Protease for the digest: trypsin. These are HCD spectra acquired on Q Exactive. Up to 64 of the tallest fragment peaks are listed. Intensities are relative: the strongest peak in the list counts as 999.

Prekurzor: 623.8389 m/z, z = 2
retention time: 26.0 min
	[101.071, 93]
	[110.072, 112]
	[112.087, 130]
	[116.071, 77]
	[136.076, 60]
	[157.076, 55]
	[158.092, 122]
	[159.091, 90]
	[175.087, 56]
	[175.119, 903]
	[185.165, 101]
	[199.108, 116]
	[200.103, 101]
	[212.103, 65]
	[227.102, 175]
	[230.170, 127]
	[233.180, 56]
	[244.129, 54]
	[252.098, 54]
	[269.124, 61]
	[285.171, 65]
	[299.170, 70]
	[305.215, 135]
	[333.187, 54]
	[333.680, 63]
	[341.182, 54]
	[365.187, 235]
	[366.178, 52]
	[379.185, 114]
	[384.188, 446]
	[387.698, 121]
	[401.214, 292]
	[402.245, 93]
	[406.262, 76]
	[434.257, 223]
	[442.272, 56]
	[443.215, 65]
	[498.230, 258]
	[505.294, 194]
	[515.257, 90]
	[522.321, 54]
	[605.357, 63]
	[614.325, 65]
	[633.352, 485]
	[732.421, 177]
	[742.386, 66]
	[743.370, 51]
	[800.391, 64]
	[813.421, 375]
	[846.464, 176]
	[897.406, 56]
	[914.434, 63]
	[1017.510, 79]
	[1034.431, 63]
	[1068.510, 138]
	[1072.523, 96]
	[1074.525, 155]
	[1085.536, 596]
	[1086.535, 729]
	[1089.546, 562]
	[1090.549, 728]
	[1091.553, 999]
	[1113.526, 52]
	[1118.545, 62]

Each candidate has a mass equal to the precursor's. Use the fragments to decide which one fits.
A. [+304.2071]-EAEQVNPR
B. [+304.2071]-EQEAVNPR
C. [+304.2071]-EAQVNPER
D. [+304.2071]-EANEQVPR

The answer is C, [+304.2071]-EAQVNPER. Ion types: b and y; matched: 5 for A, 3 for B, 11 for C and 5 for D.

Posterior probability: 0.99
Annotated peaks: 175.119 is y(1), 401.214 is y(3), 515.257 is y(4), 614.325 is y(5), 742.386 is y(6), 813.421 is y(7), 434.257 is b(1), 505.294 is b(2), 633.352 is b(3), 732.421 is b(4), 846.464 is b(5), 158.092 is y(1)-17, 384.188 is y(3)-17, 498.230 is y(4)-17, 406.262 is a(1), 605.357 is a(3), 299.170 is internal AQV, 101.071 is immonium Q, 112.087 is immonium R-17, 305.215 is whole tag